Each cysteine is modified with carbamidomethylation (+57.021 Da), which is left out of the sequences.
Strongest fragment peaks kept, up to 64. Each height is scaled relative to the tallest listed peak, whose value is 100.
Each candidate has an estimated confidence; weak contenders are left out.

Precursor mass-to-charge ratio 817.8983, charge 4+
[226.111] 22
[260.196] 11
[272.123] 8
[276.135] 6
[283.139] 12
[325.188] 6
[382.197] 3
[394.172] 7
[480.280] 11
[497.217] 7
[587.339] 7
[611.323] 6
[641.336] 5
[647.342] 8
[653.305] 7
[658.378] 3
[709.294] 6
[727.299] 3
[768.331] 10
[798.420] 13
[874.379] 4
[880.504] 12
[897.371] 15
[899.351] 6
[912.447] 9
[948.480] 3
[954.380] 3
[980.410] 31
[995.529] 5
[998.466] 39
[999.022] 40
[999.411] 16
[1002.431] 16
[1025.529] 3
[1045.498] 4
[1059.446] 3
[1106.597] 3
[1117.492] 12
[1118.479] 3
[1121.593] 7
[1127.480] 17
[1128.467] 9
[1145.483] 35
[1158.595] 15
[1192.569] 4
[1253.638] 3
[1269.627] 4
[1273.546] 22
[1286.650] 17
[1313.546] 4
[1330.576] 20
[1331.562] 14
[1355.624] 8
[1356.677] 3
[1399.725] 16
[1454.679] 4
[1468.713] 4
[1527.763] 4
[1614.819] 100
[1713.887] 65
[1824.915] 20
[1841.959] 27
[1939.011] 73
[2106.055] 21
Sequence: VGDPFHDETFQGPQVSQLQYDRIMGYIK (99%)
Modified residues: none
Calculated monoisotopic mass: 3267.5659 Da
Error: -0.6 ppm
Bonds covered: 18 of 27
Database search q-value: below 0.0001
From protein: Aldehyde dehydrogenase (SMACR_08869, A0A8S8ZEQ2)
Organism: Sordaria macrospora
Precursor neutral mass: 3267.564 Da
Marked peaks:
y2 260.196
b3 272.123
int. FQ 276.135
int. QGP 283.139
int. PQV 325.188
y4 480.280
y5 611.323
b6 653.305
int. PFHDET 727.299
b7 768.331
y7 880.504
b8 897.371
b9-H2O 980.410
y8 995.529
a10 1117.492
b10-H2O 1127.480
b10 1145.483
y9 1158.595
y10-NH3 1269.627
b11 1273.546
y10 1286.650
b12-NH3 1313.546
b12 1330.576
y11 1399.725
y13 1614.819
y14 1713.887
y15-NH3 1824.915
y15 1841.959
y16 1939.011
y18-H2O 2106.055

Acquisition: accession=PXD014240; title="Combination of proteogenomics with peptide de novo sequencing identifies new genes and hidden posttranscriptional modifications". The sample under study is from Sordaria macrospora. Sample conditions: strain: R19027 (wild type); genotype: wild type; genome: PRJNA391581; material: mycelium; time: 7 days; medium: BMM liquid medium; method: trypsin digestion, pH 8. The protease here was trypsin.